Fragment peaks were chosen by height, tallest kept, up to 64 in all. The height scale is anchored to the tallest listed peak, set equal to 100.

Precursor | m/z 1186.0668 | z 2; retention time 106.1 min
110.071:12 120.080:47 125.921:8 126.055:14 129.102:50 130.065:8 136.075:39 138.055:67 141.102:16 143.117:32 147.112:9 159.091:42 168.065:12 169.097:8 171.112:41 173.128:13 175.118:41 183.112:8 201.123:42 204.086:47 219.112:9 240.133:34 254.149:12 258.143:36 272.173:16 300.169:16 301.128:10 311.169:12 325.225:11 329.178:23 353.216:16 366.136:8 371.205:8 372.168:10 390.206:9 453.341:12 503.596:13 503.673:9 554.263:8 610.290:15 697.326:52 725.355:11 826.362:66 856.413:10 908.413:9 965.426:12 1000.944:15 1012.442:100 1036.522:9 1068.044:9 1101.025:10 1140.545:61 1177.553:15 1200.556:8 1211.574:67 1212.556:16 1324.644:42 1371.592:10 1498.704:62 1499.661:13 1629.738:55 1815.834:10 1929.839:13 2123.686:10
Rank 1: GISLANWMC[Propionamide]LAKWESGYNTR
P(correct): 0.90
Molecular formula: C105H159N29O30S2
Backbone bonds with an ion: 16 of 19
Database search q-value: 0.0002
Source protein: Lysozyme C (LYZ, P61626)
Protein positions: 40-59
Species: Homo sapiens
Order taken from the database: G1-I2, G16-Y17, N18-T19
Ions assigned:
y8 1012.442
y10 1211.574
y7 826.362
y12 1498.704
y9 1140.545
y13 1629.738
y6 697.326
y11 1324.644
int IS 201.123
immonium W 159.091
y1 175.118
b2 171.112
immonium Y 136.075
b3 258.143
b3-H2O 240.133
a2 143.117
b4-H2O 353.216
y16++ 1000.944
p-NH3++ 1177.553
y5 610.290
y15 1929.839
int IS-CO 173.128
y15++ 965.426
b7-NH3 725.355
b8-NH3 856.413
y18++ 1101.025
y14 1815.834
int NW 301.128
y3 390.206
y14++ 908.413
int IS-H2O 183.112

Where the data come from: The study covers Mycobacterium tuberculosis and Homo sapiens. Experimental condition: extract: FASP tryptic digest. Enzyme used for proteolysis: trypsin. Fragment spectra were generated by HCD and measured on Q Exactive.